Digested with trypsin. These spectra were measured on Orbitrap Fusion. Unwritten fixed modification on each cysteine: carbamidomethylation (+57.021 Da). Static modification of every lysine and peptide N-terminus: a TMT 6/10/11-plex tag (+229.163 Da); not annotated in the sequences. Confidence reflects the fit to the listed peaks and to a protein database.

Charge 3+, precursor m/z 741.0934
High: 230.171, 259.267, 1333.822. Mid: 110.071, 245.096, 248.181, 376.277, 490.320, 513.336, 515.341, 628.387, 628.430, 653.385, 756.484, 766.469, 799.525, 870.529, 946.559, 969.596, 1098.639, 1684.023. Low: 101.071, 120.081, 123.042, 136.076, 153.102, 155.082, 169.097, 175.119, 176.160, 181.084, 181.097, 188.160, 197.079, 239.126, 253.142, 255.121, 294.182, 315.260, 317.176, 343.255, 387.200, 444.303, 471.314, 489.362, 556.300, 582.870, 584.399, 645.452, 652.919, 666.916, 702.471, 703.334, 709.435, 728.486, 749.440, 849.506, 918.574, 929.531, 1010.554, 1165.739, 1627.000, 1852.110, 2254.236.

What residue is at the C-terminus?
K, lysine.

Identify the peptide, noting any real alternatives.
* LTALQNVELPM(+15.99)IYNK	99%

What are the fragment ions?
immonium Q 101.071, immonium Y 136.076, tag ion 230.171, a1 315.260, b1 343.255, y1 376.277, b2 444.303, y2 490.320, b3 515.341, b4 628.430, y3 653.385, a5 728.486, y4-NH3 749.440, b5 756.484, y4 766.469, y5-CH4SO 849.506, b6 870.529, y6-CH4SO 946.559, b7 969.596, y6 1010.554, b8 1098.639

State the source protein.
Uncharacterized ABC transporter ATP-binding protein YvrO (yvrO, O34979), residues 98 to 112.